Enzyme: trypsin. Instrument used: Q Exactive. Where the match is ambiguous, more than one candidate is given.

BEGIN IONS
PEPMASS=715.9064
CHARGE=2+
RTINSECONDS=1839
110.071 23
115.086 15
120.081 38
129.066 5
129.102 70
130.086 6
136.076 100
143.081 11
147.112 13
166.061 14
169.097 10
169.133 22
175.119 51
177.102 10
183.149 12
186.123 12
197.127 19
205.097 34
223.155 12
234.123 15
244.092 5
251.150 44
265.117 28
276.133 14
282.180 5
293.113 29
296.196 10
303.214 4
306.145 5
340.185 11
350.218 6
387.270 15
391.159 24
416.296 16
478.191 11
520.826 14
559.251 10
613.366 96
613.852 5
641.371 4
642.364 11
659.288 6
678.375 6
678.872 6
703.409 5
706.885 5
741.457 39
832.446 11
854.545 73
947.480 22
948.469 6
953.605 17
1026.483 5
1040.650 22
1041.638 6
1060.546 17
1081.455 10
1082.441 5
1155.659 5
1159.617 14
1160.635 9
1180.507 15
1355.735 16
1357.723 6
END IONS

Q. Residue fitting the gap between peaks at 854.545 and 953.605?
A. Between the peaks lies a gap of 99.060, matching valine (V), for which the residue mass is 99.068.

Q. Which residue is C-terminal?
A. R, arginine.

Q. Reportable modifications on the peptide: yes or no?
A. No.

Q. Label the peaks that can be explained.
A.
ion	m/z
y1+	175.119
y3+	387.270
y5+	613.366
y6+	741.457
y7+	854.545
y8+	953.605
y9+	1040.650
y9++	520.826
y10+	1155.659
y11++	613.852
y12++	642.364
b2+	205.097
b3+	276.133
b4+	391.159
b5+	478.191
b6-H2O+	559.251
a2+	177.102
precursor-H2O++	706.885
internal GA	129.066
internal GAD	244.092
internal PEI	340.185
imm. F	120.081

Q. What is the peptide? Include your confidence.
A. {"FGADSVLKPEIVR": "99%"}
Probable second peptide in the scan: AAYSSGKPAIGVGAGNTPVVIDETADIKR [z=4] - b2+ 143.081, y2+ 303.214, b3+ 306.145, y3+ 416.296, y6+ 703.409, y7+ 832.446, y8+ 947.480